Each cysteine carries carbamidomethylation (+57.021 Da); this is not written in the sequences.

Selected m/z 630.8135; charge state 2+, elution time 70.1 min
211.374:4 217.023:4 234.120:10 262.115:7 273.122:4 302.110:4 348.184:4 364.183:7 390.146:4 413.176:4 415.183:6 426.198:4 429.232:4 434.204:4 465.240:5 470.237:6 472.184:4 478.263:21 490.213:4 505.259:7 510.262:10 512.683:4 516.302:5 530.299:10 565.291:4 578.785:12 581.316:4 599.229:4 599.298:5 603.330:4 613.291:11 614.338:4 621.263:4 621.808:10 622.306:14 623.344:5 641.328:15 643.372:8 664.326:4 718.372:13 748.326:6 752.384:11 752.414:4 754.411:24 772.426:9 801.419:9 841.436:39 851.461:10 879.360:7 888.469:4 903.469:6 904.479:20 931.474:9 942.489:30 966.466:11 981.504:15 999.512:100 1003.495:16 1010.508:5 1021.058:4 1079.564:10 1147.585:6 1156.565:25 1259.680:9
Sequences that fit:
1) NFGTSLYSMIK [99%]
Modified residues: none; Calculated monoisotopic mass: 1259.6220 Da; Error: -7.6 ppm; Intensity explained: 45%; Bonds covered: 6 of 10
Fragment annotation: 478.26 -> y4 | 641.33 -> y5 | 754.41 -> y6 | 841.44 -> y7 | 942.49 -> y8 | 999.51 -> y9 | 262.12 -> b2 | 981.50 -> y9-H2O | 302.11 -> b3-NH3 | 234.12 -> a2 | 621.81 -> parent-H2O 2+ | 622.31 -> parent-NH3 2+ | 364.18 -> internal SLY

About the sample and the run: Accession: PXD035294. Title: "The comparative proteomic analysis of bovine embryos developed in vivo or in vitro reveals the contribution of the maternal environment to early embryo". Sample: Bos taurus. Sample conditions: material: pool of 4 embryos; time: 4-6 cell stage. Protease: trypsin. Recorded on timsTOF.